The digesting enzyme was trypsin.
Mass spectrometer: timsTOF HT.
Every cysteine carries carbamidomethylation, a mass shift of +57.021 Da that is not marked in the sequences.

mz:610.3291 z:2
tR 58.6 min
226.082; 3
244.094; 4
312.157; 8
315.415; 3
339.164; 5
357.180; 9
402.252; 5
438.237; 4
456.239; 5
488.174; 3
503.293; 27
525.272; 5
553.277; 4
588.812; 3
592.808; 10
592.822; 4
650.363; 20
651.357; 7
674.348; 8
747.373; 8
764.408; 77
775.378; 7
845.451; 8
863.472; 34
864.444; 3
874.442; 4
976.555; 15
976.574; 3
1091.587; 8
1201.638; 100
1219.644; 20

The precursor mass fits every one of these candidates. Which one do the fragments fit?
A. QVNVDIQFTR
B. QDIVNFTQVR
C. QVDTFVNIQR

B = QDIVNFTQVR. Matches (b and y ions) = 1 for A, 10 for B and 1 for C.

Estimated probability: 99%
Annotation: 226.082 = b2-H2O, 244.094 = b2, 339.164 = b3-H2O, 357.180 = b3, 402.252 = y3, 438.237 = b4-H2O, 456.239 = b4, 503.293 = y4, 650.363 = y5, 747.373 = y6-NH3, 764.408 = y6, 845.451 = y7-H2O, 863.472 = y7, 976.555 = y8, 1091.587 = y9, 1219.644 = precursor